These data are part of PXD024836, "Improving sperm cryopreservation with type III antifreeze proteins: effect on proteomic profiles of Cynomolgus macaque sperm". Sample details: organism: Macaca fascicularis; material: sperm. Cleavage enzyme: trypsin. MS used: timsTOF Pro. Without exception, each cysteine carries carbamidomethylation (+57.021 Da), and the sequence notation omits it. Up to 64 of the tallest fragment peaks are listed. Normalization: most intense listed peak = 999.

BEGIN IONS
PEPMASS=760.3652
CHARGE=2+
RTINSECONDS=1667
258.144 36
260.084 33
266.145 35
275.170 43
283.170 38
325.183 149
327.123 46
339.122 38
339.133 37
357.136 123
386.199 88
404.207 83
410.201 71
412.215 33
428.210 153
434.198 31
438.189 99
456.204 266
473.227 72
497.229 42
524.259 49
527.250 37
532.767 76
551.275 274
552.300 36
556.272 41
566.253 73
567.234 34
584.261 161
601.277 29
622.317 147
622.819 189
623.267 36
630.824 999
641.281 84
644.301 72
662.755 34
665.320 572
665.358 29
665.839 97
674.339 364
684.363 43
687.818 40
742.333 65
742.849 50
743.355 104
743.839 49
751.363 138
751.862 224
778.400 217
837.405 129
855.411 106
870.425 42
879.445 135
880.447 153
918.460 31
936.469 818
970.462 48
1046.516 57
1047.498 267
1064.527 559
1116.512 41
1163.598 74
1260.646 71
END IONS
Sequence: GDSPVQGTINFEQK - 99%
PTMs: none; Molecular formula: C65H102N18O24; Explained intensity: 85%; Bond coverage: 11 of 13; Precursor neutral mass: 1518.716 Da; Order taken from the database: G1-D2, Q13-K14
Interpreted peaks: 275.170: y2 | 404.207: y3 | 551.275: y4 | 665.320: y5 | 778.400: y6 | 879.445: y7 | 936.469: y8 | 1064.527: y9 | 532.767: y9(2+) | 1163.598: y10 | 1260.646: y11 | 630.824: y11(2+) | 674.339: y12(2+) | 260.084: b3 | 357.136: b4 | 456.204: b5 | 584.261: b6 | 641.281: b7 | 742.333: b8 | 855.411: b9 | 1116.512: b11 | 258.144: y2-NH3 | 386.199: y3-H2O | 918.460: y8-H2O | 1046.516: y9-H2O | 1047.498: y9-NH3 | 524.259: y9-NH3(2+) | 622.317: y11-NH3(2+) | 339.122: b4-H2O | 438.189: b5-H2O | 566.253: b6-H2O | 567.234: b6-NH3 | 623.267: b7-H2O | 837.405: b9-H2O | 428.210: a5 | 751.363: parent-H2O(2+) | 325.183: internal-PVQ | 412.215: internal-SPVQ | 622.819: y11-NH3(2+)+i | 751.862: parent-H2O(2+)+i